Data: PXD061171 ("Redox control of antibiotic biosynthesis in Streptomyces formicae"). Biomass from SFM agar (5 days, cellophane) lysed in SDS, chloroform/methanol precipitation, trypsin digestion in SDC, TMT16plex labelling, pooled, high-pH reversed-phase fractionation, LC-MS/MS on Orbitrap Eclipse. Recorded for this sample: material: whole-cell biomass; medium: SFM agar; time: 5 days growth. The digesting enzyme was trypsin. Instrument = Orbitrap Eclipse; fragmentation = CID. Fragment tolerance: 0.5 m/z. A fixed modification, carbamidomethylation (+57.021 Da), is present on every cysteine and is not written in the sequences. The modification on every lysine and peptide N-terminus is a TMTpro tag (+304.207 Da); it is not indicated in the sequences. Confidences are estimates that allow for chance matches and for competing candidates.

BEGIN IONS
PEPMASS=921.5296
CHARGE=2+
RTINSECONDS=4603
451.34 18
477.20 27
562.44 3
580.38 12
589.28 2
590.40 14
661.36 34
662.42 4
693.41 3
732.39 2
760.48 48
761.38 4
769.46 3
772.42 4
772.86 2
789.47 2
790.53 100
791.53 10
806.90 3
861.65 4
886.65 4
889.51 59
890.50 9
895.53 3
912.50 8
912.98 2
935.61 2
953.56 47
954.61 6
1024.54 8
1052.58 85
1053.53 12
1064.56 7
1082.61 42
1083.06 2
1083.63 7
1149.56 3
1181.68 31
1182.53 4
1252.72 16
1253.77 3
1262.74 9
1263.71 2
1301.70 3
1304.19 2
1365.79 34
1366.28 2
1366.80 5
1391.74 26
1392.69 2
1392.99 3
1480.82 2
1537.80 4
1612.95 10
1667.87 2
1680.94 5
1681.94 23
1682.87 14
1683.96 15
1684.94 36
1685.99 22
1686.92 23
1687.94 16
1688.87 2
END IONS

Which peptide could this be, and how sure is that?
GDLAVEYPLEK
Chance of being right: 0.99

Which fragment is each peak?
451.34: y1+
477.20: b2+
580.38: y2+
590.40: b3+
661.36: b4+
662.42: b4+ M+1
693.41: y3+
760.48: b5+
761.38: b5+ M+1
772.42: y4-H2O+
790.53: y4+
791.53: y4+ M+1
889.51: b6+
890.50: b6+ M+1
912.50: parent-H2O++
935.61: y5-H2O+
953.56: y5+
954.61: y5+ M+1
1024.54: a7+
1052.58: b7+
1053.53: b7+ M+1
1064.56: y6-H2O+
1082.61: y6+
1149.56: b8+
1181.68: y7+
1182.53: y7+ M+1
1252.72: y8+
1253.77: y8+ M+1
1262.74: b9+
1263.71: b9+ M+1
1365.79: y9+
1391.74: b10+
1392.69: b10+ M+1
1480.82: y10+

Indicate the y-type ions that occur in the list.
y1, y2, y3, y4, y5, y6, y7, y8, y9 and y10.

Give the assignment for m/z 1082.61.
At m/z 1082.61: y6+, corresponding to the last 6 residues (EYPLEK), charge 1+.

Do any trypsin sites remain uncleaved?
Count: 0.